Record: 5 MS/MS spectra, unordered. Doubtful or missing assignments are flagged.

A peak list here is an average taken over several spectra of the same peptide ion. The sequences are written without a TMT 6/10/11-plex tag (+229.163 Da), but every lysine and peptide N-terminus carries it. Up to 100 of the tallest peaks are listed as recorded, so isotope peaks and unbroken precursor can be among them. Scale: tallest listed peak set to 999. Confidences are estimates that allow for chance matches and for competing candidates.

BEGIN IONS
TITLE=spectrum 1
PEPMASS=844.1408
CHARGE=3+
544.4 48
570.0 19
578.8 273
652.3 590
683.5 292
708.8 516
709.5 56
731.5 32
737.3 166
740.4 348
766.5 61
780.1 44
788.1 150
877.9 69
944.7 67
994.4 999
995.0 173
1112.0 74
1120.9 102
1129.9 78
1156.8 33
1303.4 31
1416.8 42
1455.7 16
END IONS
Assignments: 944.7 (b8), 1156.8 (b10 +IV), 578.8 (b10++), 652.3 (b11++ +F), 1416.8 (b12 +L), 708.8 (b12++), 788.1 (b14++ +GT), 994.4 (b19++), 683.5 (y7-H2O), 740.4 (y8-H2O), 877.9 (b16-H2O++), 1120.9 (b22-H2O++), 737.3 (y15++ or b13++)
Ranked matches:
  TSASPVATIVFLGTVVGGTPSSPR (60%)

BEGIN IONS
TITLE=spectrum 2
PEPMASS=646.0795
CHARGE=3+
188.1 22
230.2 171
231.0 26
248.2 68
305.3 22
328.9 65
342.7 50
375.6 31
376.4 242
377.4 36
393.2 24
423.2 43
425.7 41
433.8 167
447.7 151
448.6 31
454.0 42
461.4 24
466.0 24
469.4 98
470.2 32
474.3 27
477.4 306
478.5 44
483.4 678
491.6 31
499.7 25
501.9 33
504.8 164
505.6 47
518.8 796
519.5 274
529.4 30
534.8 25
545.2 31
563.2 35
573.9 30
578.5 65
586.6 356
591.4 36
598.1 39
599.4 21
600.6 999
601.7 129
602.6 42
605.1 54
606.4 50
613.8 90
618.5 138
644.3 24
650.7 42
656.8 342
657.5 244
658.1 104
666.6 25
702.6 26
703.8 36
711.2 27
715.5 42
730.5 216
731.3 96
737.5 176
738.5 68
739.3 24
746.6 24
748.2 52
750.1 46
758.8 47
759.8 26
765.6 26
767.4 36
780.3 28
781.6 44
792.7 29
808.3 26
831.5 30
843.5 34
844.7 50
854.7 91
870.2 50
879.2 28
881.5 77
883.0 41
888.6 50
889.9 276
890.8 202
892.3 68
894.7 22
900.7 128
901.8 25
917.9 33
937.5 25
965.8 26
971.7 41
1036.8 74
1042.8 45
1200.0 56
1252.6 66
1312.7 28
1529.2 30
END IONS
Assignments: 376.4 (y1 +K), 477.4 (y2 +T), 737.5 (y4 +LF), 900.7 (y5 +Y), 971.7 (y6 +A), 1042.8 (y7 +A), 578.5 (y8++ +L), 781.6 (b3 +PKP), 894.7 (b4 +L), 447.7 (b4++), 965.8 (b5 +A), 483.4 (b5++), 1036.8 (b6 +A), 518.8 (b6++), 1200.0 (b7 +Y), 600.6 (b7++), 730.5 (b9++ +LF), 606.4 (y3-H2O), 666.6 (b2-H2O), 656.8 (b8++ or a2), 377.4 (y1 13C), 478.5 (y2 13C), 738.5 (y4 13C), 901.8 (y5 13C)
Ranked matches:
  PKPLAAYLFTK (99%)
Monoisotopic mass: 1935.2166 Da
Bond coverage: 7 of 10
Residues the ladder does not order: P1-P3, L8-F9

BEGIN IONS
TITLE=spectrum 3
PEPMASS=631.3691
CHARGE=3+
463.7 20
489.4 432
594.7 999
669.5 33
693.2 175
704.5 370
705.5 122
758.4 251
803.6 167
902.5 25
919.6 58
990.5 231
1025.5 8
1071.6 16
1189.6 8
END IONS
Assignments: 489.4 (y2 +LK), 704.5 (y4 +TN), 902.5 (y6 +VV), 594.7 (y9++ +VDA), 919.6 (b7), 990.5 (b8 +A), 693.2 (b12-H2O++), 803.6 (y5 or y13++)
Ranked matches:
  GISM(+15.99)AVDAVVTNLK (90%)
Monoisotopic mass: 1891.0854 Da
Bond coverage: 5 of 13
Residues the ladder does not order: G1-A5, V6-D7, T11-N12, L13-K14

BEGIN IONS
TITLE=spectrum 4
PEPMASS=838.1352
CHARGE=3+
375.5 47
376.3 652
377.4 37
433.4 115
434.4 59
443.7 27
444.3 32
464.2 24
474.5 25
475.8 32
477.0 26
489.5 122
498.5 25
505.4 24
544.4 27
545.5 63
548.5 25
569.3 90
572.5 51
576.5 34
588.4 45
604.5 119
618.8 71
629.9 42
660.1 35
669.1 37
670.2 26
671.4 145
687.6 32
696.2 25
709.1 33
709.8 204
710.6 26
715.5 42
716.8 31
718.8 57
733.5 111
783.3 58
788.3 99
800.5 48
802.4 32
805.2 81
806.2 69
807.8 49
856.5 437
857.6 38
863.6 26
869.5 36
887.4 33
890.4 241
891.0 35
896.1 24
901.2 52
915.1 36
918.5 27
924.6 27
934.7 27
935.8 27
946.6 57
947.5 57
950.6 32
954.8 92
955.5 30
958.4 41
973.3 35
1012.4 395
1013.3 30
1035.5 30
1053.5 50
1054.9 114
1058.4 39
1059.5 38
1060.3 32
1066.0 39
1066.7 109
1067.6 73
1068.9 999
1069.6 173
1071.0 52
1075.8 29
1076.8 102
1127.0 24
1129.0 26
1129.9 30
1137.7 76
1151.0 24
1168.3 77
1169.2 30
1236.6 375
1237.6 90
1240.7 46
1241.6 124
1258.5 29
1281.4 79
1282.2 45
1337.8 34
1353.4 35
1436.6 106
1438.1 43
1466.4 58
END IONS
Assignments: 376.3 (y1 +K), 489.5 (y2 +I), 604.5 (y3 +D), 733.5 (y4 +E), 444.3 (b2 +DV), 572.5 (b3 +Q), 671.4 (b4 +V), 856.5 (b6 +GQ), 1066.7 (b8 +PI), 1137.7 (b9 +A), 569.3 (b9++), 1236.6 (b10 +V), 1337.8 (b11 +T), 890.4 (b15++), 1012.4 (b17++ +ED), 1068.9 (b18++ +I), 709.8 (b12-H2O++), 544.4 (a3), 377.4 (y1 13C), 857.6 (b6 13C), 1067.6 (b8 13C), 1237.6 (b10 13C)
Ranked matches:
  DVQVGQPIAVTVEDVEDIK (99%)
Monoisotopic mass: 2511.3838 Da
Bond coverage: 12 of 18
Residues the ladder does not order: D1-V2, G5-Q6, P7-I8, V12-V15

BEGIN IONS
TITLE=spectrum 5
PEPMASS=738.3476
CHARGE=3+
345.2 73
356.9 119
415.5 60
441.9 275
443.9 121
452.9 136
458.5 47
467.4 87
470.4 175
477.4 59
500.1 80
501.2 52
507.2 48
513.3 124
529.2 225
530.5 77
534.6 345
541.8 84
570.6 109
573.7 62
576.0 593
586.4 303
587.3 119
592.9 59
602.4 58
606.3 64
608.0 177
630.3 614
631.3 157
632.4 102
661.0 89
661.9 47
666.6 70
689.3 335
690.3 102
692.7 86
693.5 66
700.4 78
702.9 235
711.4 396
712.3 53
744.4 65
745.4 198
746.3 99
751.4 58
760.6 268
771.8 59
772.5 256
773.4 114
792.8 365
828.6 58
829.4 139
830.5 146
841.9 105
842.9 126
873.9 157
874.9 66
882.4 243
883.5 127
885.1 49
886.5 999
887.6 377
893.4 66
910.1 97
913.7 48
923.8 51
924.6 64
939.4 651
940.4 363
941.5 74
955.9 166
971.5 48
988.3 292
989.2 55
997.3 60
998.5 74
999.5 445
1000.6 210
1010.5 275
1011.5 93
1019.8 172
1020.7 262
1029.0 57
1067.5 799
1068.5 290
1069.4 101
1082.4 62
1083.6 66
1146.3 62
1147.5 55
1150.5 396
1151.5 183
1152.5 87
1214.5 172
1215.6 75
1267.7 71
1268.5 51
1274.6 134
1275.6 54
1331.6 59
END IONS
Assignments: 467.4 (y3 +YER), 630.3 (y4 +Y), 745.4 (y5 +D), 882.4 (y6 +H), 441.9 (y6++), 939.4 (y7 +G), 470.4 (y7++), 1010.5 (y8 +A), 1067.5 (y9 +G), 534.6 (y9++), 1214.5 (y10 +M(+15.99)), 608.0 (y10++), 692.7 (y12++ +GL), 842.9 (y15++ +GWG), 345.2 (b1 +D), 529.2 (b3 +LA), 586.4 (b4 +G), 772.5 (b5 +W), 829.4 (b6 +G), 886.5 (b7 +G), 999.5 (b8 +L), 602.4 (b10++ +M(+15.99)G), 1274.6 (b11 +A), 1331.6 (b12 +G), 792.8 (b14++ +HD), 873.9 (b15++ +Y), 744.4 (a5), 971.5 (a8), 587.3 (b4 13C), 631.3 (y4 13C), 746.3 (y5 13C), 773.4 (b5 13C), 883.5 (y6 13C), 887.6 (b7 13C), 940.4 (y7 13C), 1000.6 (b8 13C), 1011.5 (y8 13C), 1068.5 (y9 13C), 1215.6 (y10 13C), 1275.6 (b11 13C)
Ranked matches:
  DLAGWGGLM(+15.99)GAGHDYYER (99%)
Monoisotopic mass: 2212.0210 Da
Bond coverage: 14 of 17
Residues the ladder does not order: L2-A3, Y16-R18

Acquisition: Material from Zea mays was analysed. Fragmentation method: CID. Fragment masses are of low resolution, good to about 0.5 m/z.